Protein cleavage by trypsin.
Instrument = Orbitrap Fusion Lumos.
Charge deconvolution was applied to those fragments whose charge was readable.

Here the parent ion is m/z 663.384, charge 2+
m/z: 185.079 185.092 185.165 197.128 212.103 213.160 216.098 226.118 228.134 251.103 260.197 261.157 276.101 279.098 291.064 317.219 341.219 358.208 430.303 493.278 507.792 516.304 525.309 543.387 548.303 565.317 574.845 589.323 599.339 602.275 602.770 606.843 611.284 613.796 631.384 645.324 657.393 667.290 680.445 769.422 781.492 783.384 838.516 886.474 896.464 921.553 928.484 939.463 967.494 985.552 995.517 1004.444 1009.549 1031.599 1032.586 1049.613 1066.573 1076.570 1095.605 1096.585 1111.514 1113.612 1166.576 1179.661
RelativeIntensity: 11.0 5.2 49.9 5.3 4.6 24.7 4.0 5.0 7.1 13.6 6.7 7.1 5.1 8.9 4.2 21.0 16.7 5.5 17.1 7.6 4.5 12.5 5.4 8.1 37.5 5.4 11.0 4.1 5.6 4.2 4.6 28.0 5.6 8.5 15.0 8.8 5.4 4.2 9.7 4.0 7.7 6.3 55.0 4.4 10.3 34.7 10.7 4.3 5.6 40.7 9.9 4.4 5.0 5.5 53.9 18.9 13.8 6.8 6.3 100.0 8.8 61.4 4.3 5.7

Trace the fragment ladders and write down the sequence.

The precursor m/z of 663.384 at charge 2+ translates to a neutral mass of 1324.753 Da.

y series, C-terminal residue first, counted from water plus a proton (19.018):
y2 260.197: +241.179 = a gap, perhaps K + L/I
y3 317.219: +57.022 = G
y4 430.303: +113.084 = L/I
y5 543.387: +113.084 = L/I
y6 680.445: +137.058 = H
y7 781.492: +101.047 = T
y8 838.516: +57.024 = G
y9 985.552: +147.036 = M(+15.99)
y10 1113.612: +128.060 = Q
Remainder from the last y ion to MH+: 212.15 = a gap, perhaps L/I + V

b series read N-terminus first; origin at a proton (1.007):
b2 213.160: +212.153 = a gap, perhaps L/I + V
b3 341.219: +128.059 = Q
b? 783.384: +442.165 = an open gap
b? 896.464: +113.080 = L/I
b? 1009.549: +113.085 = L/I
b? 1066.573: +57.024 = G
b? 1179.661: +113.088 = L/I
Remainder from the last b ion to MH+ minus water: 128.09 = K

Result: <gap 212.153>QM(+15.99)GTHLLGLK, incomplete where a mass is shown. L stands for leucine or isoleucine, which have the same mass.

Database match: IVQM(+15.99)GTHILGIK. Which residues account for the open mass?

IV weighs 212.152, for the gap of 212.153.
Peptide mass: 1324.754 Da (calculated).

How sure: secure, 99%
Fragment ions:
- a2, 185.17
- b2, 213.16
- internal VQ, 228.13
- y2, 260.20
- internal QM(+15.99), 276.10
- y3, 317.22
- b3, 341.22
- y4, 430.30
- y9++, 493.28
- y5, 543.39
- y10-H2O++, 548.30
- y11-CH4SO++, 574.85
- y11++, 606.84
- precursor-CH4SO++, 631.38
- y6, 680.45
- y7, 781.49
- b7, 783.38
- y8, 838.52
- b8, 896.46
- y9-CH4SO, 921.55
- y9, 985.55
- b9, 1009.55
- y10-CH4SO, 1049.61
- b10, 1066.57
- y10-H2O, 1095.61
- y10-NH3, 1096.59
- y10, 1113.61
- b11, 1179.66